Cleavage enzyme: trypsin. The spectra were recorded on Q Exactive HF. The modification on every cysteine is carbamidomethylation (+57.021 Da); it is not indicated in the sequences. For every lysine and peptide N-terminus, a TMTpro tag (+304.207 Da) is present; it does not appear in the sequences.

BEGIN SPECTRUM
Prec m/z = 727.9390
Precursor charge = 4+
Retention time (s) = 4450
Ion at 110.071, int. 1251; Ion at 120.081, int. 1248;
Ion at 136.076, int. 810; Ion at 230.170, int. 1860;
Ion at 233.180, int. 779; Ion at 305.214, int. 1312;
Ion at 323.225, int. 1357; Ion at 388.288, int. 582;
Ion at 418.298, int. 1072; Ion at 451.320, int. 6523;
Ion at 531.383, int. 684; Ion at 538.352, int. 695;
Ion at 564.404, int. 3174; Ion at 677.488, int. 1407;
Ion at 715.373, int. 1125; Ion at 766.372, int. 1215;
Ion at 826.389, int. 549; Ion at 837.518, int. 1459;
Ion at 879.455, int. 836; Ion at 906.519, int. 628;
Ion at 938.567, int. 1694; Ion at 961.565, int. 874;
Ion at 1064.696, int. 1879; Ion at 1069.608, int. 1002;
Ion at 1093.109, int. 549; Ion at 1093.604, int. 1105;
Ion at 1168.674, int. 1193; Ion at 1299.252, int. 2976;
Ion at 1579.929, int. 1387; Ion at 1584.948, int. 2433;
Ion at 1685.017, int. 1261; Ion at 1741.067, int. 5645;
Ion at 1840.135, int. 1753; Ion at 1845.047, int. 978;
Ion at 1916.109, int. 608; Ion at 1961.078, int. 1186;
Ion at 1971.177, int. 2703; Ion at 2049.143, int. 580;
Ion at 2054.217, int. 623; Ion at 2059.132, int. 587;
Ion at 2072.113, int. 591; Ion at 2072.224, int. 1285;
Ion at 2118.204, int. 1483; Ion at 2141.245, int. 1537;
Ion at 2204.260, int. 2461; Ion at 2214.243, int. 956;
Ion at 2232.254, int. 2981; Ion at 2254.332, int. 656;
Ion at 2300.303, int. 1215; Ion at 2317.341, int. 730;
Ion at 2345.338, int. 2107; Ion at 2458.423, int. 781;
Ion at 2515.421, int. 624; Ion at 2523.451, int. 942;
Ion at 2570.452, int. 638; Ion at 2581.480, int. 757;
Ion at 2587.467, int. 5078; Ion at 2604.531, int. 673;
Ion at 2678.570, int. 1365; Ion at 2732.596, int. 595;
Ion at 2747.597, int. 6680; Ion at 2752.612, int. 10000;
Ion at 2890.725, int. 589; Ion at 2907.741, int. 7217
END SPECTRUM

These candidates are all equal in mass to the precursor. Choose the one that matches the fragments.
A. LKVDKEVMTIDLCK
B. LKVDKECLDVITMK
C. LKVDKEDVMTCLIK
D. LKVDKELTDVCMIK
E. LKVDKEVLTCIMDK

C (LKVDKEDVMTCLIK).

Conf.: firm
Ions assigned:
ion	m/z
tag ion	305.214
b(1)	418.298
y(1)	451.320
y(2)	564.404
y(3)	677.488
y(4)	837.518
y(5)	938.567
b(4)	1064.696
y(6)	1069.608
y(7)	1168.674
b(7)	1741.067
b(8)	1840.135
y(10)	1845.047
b(9)	1971.177
b(10)-H2O	2054.217
y(12)	2059.132
b(10)	2072.224
a(11)	2204.260
b(11)-H2O	2214.243
b(11)	2232.254
a(12)	2317.341
b(12)	2345.338
b(13)	2458.423